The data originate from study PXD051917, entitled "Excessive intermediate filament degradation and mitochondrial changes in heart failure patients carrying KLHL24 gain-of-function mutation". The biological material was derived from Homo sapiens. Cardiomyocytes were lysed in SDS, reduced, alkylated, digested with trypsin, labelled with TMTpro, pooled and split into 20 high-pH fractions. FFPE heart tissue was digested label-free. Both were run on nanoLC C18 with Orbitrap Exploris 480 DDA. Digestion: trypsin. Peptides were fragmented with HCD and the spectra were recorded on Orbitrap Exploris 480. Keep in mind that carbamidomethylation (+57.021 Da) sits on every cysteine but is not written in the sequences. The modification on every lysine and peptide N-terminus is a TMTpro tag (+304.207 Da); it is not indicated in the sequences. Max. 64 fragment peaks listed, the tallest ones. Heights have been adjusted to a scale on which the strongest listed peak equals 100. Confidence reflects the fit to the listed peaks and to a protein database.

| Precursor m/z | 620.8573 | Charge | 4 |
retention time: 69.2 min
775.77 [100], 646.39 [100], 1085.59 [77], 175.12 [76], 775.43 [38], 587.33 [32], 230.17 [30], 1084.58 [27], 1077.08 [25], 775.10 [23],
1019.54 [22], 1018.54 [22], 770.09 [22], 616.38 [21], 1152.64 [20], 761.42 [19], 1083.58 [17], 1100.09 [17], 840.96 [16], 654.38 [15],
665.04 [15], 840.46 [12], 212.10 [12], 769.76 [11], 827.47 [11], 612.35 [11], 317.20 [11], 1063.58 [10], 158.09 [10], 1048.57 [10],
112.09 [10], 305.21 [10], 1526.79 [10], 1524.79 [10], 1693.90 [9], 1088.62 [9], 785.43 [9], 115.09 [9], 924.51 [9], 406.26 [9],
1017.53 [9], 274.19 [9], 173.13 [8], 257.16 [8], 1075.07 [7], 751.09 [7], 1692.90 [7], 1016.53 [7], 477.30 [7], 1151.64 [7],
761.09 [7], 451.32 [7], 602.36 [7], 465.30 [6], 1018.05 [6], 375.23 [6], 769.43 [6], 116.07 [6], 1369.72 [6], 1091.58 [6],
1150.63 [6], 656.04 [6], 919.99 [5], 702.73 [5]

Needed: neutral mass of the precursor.
Mass (neutral) 2479.400 Da, computed as (m/z − 1.00728) × 4.

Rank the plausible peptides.
- TARPNITDNKDGTITVR, probability 99%

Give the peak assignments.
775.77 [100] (unknown), 646.39 [100] (y6), 1085.59 [77] (unknown), 175.12 [76] (y1), 775.43 [38] (unknown), 587.33 [32] (b8^2+), 230.17 [30] (unknown), 1084.58 [27] (unknown), 1077.08 [25] (unknown), 775.10 [23] (unknown),
1019.54 [22] (unknown), 1018.54 [22] (unknown), 770.09 [22] (unknown), 616.38 [21] (b3-NH3), 1152.64 [20] (unknown), 761.42 [19] (y7), 1083.58 [17] (unknown), 1100.09 [17] (unknown), 840.96 [16] (unknown), 654.38 [15] (y9^2+),
665.04 [15] (b13^3+), 840.46 [12] (unknown), 212.10 [12] (unknown), 769.76 [11] (unknown), 827.47 [11] (b5-NH3), 612.35 [11] (b11^3+), 317.20 [11] (b3^2+), 1063.58 [10] (unknown), 158.09 [10] (y1-NH3), 1048.57 [10] (unknown),
112.09 [10] (immonium R-NH3), 305.21 [10] (intact tag), 1526.79 [10] (unknown), 1524.79 [10] (unknown), 1693.90 [9] (unknown), 1088.62 [9] (unknown), 785.43 [9] (unknown), 115.09 [9] (unknown), 924.51 [9] (y14^2+), 406.26 [9] (b1),
1017.53 [9] (unknown), 274.19 [9] (y2), 173.13 [8] (unknown), 257.16 [8] (y2-NH3), 1075.07 [7] (unknown), 751.09 [7] (unknown), 1692.90 [7] (unknown), 1016.53 [7] (unknown), 477.30 [7] (b2), 1151.64 [7] (unknown),
761.09 [7] (unknown), 451.32 [7] (unknown), 602.36 [7] (unknown), 465.30 [6] (unknown), 1018.05 [6] (unknown), 375.23 [6] (y3), 769.43 [6] (unknown), 116.07 [6] (unknown), 1369.72 [6] (unknown), 1091.58 [6] (unknown),
1150.63 [6] (unknown), 656.04 [6] (unknown), 919.99 [5] (unknown), 702.73 [5] (b14^3+)

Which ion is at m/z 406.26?
m/z 406.26 = b1; the first residue (T), charge 1+.